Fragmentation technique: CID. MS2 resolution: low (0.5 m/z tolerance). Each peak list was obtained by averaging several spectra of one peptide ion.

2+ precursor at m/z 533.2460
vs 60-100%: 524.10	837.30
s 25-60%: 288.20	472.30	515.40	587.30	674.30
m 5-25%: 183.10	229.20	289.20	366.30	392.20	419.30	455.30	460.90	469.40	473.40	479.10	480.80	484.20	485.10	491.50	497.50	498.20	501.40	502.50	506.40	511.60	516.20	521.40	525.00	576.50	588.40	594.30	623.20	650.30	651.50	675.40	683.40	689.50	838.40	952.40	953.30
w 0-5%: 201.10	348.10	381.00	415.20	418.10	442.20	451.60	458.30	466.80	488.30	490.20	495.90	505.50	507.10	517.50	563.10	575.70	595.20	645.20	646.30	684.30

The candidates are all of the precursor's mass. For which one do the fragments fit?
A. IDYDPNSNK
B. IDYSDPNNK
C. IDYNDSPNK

Best fit: B
How many b and y ions match? 8 for A, 10 for B and 7 for C.

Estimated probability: 0.99
Annotated peaks:
472.30,y4
587.30,y5 +D
674.30,y6 +S
837.30,y7 +Y
419.30,y7^2+
952.40,y8 +D
229.20,b2 +ID
392.20,b3 +Y
479.10,b4 +S
594.30,b5 +D
455.30,y4-NH3
201.10,a2
524.10,precursor-H2O^2+
473.40,y4 isotope
588.40,y5 isotope
595.20,b5 isotope
675.40,y6 isotope
838.40,y7 isotope
953.30,y8 isotope